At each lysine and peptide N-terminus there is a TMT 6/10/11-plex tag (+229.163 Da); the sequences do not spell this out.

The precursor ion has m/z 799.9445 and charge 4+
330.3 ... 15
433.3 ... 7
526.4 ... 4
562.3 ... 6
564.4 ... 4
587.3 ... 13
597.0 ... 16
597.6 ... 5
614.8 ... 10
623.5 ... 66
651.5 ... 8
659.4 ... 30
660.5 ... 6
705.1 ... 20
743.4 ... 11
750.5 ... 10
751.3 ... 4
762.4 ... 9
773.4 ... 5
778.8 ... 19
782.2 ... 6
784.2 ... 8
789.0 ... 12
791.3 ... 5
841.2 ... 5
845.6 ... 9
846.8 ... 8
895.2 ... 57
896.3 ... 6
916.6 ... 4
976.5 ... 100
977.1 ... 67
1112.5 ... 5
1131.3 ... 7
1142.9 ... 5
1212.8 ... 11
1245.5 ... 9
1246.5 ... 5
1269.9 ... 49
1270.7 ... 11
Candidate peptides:
- LGSLVDEFKELVYPPDYNPEGK (confidence 90%)
Mods: only the fixed ones
Formula: C140[13C]12H233N28[15N]3O43
Precursor error: +5.5 ppm
Share of listed intensity explained: 64%
Bonds covered: 10 of 21
From protein: X-ray repair cross-complementing protein 6 (XRCC6, P12956)
Position in protein: 518-539
Measured neutral mass: 3195.749 Da
Marked peaks: 976.5 b13++, 623.5 y9++, 895.2 b12++, 1269.9 b18++, 659.4 y4+, 705.1 y10++, 330.3 y4++, 789.0 b10++, 1212.8 b17++, 845.6 b11++, 1245.5 y9+, 1131.3 b16++, 433.3 y2+, 562.3 y3+, 660.5 y4+ isotope, 1246.5 y9+ isotope, 773.4 y5+, 526.4 y7++

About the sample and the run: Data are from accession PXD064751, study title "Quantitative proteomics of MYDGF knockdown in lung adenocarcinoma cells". Sample from Homo sapiens. The proteins had been digested by trypsin. Peptides were fragmented with CID and the spectra were recorded on Orbitrap Fusion Lumos. Low-resolution MS/MS; allow 0.5 m/z on fragment masses.